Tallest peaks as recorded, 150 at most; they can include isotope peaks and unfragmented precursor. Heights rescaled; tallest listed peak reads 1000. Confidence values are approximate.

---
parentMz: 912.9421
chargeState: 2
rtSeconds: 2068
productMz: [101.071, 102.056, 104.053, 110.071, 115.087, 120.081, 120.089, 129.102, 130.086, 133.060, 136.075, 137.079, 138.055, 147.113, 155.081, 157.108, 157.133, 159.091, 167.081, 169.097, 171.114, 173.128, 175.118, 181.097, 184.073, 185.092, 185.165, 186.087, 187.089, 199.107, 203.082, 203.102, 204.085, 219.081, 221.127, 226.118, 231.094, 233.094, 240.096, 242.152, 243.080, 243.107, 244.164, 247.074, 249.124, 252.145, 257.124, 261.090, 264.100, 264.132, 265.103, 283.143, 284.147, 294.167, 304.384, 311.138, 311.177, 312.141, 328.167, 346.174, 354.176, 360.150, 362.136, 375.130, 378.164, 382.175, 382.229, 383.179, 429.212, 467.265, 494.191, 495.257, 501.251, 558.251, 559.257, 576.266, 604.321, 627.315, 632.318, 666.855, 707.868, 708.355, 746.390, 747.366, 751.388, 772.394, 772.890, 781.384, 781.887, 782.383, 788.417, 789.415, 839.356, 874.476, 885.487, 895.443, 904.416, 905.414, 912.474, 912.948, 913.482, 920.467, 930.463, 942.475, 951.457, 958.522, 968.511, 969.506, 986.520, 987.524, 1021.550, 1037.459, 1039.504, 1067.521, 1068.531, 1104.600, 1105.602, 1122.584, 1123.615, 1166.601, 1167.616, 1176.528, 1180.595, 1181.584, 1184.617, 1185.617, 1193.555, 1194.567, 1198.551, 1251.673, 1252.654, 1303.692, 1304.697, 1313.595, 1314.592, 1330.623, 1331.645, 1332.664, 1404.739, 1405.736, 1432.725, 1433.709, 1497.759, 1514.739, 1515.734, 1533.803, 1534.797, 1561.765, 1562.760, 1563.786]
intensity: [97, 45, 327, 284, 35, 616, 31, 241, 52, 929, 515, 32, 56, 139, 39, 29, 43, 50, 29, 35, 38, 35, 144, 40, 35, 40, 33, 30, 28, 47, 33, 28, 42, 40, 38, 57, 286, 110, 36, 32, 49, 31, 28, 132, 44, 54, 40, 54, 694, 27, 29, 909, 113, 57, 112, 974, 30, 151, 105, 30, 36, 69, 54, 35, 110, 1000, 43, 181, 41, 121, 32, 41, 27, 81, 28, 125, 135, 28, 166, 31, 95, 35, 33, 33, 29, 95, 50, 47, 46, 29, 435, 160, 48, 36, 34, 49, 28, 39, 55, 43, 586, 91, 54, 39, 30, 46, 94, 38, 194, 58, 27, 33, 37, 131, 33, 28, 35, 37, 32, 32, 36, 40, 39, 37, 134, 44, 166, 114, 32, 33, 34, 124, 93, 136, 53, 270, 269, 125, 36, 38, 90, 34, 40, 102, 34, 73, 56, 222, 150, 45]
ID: FYAIHRPTPTFTEMN
Probability correct: 0.99
Modifications: none
Formula: C84H121N21O23S
Calculated mass: 1823.8665 Da
Precursor error: +1.7 ppm
Backbone bonds with an ion: 11 of 14
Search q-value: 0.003
Neutral mass: 1823.870 Da
Assigned peaks:
m/z 133.060: y1
m/z 264.100: y2
m/z 494.191: y4
m/z 839.356: y7
m/z 1037.459: y9
m/z 1193.555: y10
m/z 1330.623: y11
m/z 1514.739: y13
m/z 311.138: b2
m/z 382.175: b3
m/z 495.257: b4
m/z 632.318: b5
m/z 788.417: b6
m/z 986.520: b8
m/z 1184.617: b10
m/z 1432.725: b12
m/z 1561.765: b13
m/z 781.384: b13++
m/z 247.074: y2-NH3
m/z 375.130: y3-H2O
m/z 1176.528: y10-NH3
m/z 1313.595: y11-NH3
m/z 968.511: b8-H2O
m/z 1166.601: b10-H2O
m/z 707.868: b12-H2O++
m/z 708.355: b12-NH3++
m/z 772.394: b13-H2O++
m/z 283.143: a2
m/z 354.176: a3
m/z 467.265: a4
m/z 604.321: a5
m/z 958.522: a8
m/z 1404.739: a12
m/z 904.416: p-NH3++
m/z 171.114: internal-PT-CO
m/z 181.097: internal-PT-H2O
m/z 199.107: internal-PT
m/z 221.127: internal-TF-CO
m/z 233.094: internal-EM-CO
m/z 243.080: internal-EM-H2O
m/z 249.124: internal-TF
m/z 261.090: internal-EM
m/z 294.167: internal-HR
m/z 328.167: internal-PTF-H2O
m/z 346.174: internal-PTF
m/z 362.136: internal-TEM
m/z 378.164: internal-FTE
m/z 576.266: internal-PTFTE
m/z 102.056: Imm-E
m/z 104.053: Imm-M
m/z 110.071: Imm-H
m/z 120.081: Imm-F
m/z 136.075: Imm-Y
m/z 137.079: Imm-Y M+1
m/z 265.103: y2 M+1
m/z 284.147: a2 M+1
m/z 312.141: b2 M+1
m/z 383.179: b3 M+1
m/z 772.890: b13-H2O++ M+1
m/z 781.887: b13++ M+1
m/z 782.383: b13++ M+2
m/z 789.415: b6 M+1
m/z 969.506: b8-H2O M+1
m/z 987.524: b8 M+1
m/z 1185.617: b10 M+1
m/z 1194.567: y10 M+1
m/z 1314.592: y11-NH3 M+1
m/z 1405.736: a12 M+1
m/z 1515.734: y13 M+1
m/z 1562.760: b13 M+1

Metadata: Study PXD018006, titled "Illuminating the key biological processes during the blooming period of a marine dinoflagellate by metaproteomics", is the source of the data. Organism(s): Prorocentrum donghaiense. Experimental condition: material: cells (field phytoplankton); setting: coastal sea, dinoflagellate bloom area; extract: tryptic peptides, high-pH reversed-phase fraction. The proteins were cleaved with trypsin. Setup: Q Exactive HF, HCD.